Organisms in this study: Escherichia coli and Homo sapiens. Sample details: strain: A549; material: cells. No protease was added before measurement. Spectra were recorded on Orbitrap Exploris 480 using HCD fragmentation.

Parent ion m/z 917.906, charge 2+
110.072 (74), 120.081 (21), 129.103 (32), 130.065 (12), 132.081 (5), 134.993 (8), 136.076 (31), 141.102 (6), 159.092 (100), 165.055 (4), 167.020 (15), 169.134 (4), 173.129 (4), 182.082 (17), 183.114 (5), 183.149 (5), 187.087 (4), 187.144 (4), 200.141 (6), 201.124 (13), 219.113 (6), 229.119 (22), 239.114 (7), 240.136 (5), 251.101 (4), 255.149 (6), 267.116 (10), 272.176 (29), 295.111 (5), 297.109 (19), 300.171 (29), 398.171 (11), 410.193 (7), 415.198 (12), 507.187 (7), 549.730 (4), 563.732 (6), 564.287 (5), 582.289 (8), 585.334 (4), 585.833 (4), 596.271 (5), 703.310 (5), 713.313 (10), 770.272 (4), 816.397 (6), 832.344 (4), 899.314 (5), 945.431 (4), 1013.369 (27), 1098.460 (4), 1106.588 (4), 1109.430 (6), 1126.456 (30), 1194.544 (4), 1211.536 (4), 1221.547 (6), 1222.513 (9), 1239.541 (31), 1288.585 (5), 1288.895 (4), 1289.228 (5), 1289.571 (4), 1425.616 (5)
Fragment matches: 159.09 [Imm-W], 136.08 [Imm-Y], 1239.54 [b10], 1126.46 [b9], 300.17 [internal LW], 272.18 [internal LW-28], 1013.37 [b8], 229.12 [internal LD], 297.11 [y2], 182.08 [y1], 201.12 [internal LD-28], 415.20 [internal WLD], 267.12 [a2], 713.31 [b11^2], 1222.51 [b10-17], 410.19 [y3], 507.19 [b8^2], 1109.43 [b9-17], 563.73 [b9^2], 1425.62 [b11], 295.11 [b2], 596.27 [y4], 1211.54 [a10], 1098.46 [a9]
Peptide call: YMEKCDENILWLDY (99%)
PTMs: none
Chemical formula: C83H119N17O26S2
Intensity explained: 57%
From protein: Pyruvate kinase PKM (PKM, P14618)
Species: Homo sapiens
Neutral mass: 1833.797 Da
Order not shown by the fragments: Y1-M2, E3-N8